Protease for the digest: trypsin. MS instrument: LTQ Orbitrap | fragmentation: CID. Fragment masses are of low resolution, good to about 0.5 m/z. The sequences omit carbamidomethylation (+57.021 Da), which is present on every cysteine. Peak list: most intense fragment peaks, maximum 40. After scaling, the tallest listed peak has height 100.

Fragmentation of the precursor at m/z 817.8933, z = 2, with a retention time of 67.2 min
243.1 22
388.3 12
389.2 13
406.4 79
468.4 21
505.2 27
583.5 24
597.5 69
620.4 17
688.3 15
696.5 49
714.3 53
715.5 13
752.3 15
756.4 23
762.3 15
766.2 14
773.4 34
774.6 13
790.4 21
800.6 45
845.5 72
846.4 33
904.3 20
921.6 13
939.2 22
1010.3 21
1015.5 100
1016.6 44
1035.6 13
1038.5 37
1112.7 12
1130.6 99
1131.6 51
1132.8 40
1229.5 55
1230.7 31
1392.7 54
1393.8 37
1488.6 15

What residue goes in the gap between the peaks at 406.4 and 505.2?
Gap: 98.8 | Match: valine (V) | Residue mass: 99.1

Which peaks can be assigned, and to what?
[(468.4, "y4"), (583.5, "y5"), (714.3, "y6"), (845.5, "y7"), (1015.5, "y9"), (1130.6, "y10"), (1229.5, "y11"), (1392.7, "y12"), (243.1, "b2"), (406.4, "b3"), (505.2, "b4"), (620.4, "b5"), (790.4, "b7"), (921.6, "b8"), (1488.6, "b13"), (388.3, "b3-H2O"), (389.2, "b3-NH3"), (1035.6, "b9-NH3"), (715.5, "y6 iso1"), (846.4, "y7 iso1"), (1016.6, "y9 iso1"), (1131.6, "y10 iso1"), (1230.7, "y11 iso1"), (1393.8, "y12 iso1")]

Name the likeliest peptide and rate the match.
1) NQYVDGLMMDAHLK (very high, 99%)

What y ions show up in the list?
y4, y5, y6, y7, y9, y10, y11 and y12.

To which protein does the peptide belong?
Pyrophosphate--fructose-6-phosphate 1-phosphotransferase (A4A59_015165, A0ACD5EZR7, Rhizobium leguminosarum), residues 217 to 230; number of other genes with the same peptide: 1.